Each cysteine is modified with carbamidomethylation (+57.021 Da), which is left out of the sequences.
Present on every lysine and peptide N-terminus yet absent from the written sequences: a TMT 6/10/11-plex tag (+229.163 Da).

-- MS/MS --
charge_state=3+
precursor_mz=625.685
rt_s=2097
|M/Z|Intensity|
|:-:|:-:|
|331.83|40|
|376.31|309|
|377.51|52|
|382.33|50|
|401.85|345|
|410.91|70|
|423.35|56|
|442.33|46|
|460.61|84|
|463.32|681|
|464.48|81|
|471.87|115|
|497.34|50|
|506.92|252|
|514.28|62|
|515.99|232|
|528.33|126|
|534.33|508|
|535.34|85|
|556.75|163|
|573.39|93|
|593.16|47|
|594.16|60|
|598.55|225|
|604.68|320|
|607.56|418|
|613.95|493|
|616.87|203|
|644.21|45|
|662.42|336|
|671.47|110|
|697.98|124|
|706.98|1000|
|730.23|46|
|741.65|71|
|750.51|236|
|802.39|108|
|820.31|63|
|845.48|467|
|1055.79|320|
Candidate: LVNCEPIGTQASK
P(correct): 99%
Modified residues: only the fixed ones; Calculated mass: 1874.0337 Da; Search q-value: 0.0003; From protein: Dystonin (DST, Q03001); Location: 5524-5536; Organism: Homo sapiens; Order not fixed by the main ion series: L1-V2, N3-E5
Identified fragments: 376.31 [y1], 463.32 [y2], 534.33 [y3], 662.42 [y4], 331.83 [y4^2], 382.33 [y5^2], 410.91 [y6^2], 515.99 [y8^2], 442.33 [b2], 845.48 [b5], 423.35 [b5^2], 471.87 [b6^2], 556.75 [b8^2], 607.56 [b9^2], 671.47 [b10^2], 706.98 [b11^2], 750.51 [b12^2], 506.92 [y8-H2O^2], 598.55 [b9-H2O^2], 697.98 [b11-H2O^2], 741.65 [b12-H2O^2], 528.33 [b7^2 or a3], 377.51 [y1 iso1], 464.48 [y2 iso1], 535.34 [y3 iso1]

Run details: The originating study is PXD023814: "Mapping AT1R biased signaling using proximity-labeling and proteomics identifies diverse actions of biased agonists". Sampled organism(s): Homo sapiens. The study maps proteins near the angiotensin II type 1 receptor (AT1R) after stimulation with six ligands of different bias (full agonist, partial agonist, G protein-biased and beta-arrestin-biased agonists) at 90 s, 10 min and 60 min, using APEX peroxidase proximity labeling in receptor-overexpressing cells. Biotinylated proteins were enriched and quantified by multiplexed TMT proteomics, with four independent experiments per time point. Conditions of this sample: material: cells (streptavidin-enriched proximity-labeled proteins); genotype: doxycycline-inducible AT1R-APEX overexpression; extract: biotin-streptavidin enrichment; method: TMT multiplexed labeling, Orbitrap. Proteins were proteolysed with trypsin. These are CID spectra. The fragment scans are low resolution (about ±0.5 m/z).